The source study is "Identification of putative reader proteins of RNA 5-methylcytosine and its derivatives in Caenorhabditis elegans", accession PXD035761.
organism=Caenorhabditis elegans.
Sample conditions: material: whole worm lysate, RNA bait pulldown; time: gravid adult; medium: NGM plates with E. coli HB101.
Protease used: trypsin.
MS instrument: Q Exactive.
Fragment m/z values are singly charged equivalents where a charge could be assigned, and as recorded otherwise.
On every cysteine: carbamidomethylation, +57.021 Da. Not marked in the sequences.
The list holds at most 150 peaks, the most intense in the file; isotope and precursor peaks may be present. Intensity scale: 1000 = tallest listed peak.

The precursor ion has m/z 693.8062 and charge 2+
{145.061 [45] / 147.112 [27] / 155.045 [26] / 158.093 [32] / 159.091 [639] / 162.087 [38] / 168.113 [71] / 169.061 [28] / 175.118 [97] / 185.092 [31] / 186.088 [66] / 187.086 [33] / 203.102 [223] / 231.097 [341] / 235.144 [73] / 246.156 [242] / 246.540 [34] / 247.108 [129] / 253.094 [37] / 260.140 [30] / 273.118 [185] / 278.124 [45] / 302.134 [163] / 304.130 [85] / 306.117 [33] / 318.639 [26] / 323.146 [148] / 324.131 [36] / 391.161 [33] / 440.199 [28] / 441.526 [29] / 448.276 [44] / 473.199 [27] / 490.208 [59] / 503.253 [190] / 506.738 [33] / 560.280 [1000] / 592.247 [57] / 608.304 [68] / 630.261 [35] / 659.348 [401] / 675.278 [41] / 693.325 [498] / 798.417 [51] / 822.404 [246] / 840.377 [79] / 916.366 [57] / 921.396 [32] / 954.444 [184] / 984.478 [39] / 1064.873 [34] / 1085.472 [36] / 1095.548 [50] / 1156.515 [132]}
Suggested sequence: TEAMNTMCSTLK
Confidence in the match: 0.99
PTMs: only the fixed ones
Formula: C54H95N15O21S3
Calculated mass: 1385.5989 Da
What each peak is:
231.097: b2
203.102: a2
954.444: y8
302.134: b3
1156.515: y10
608.304: y5
448.276: y4
1085.472: y9
147.112: y1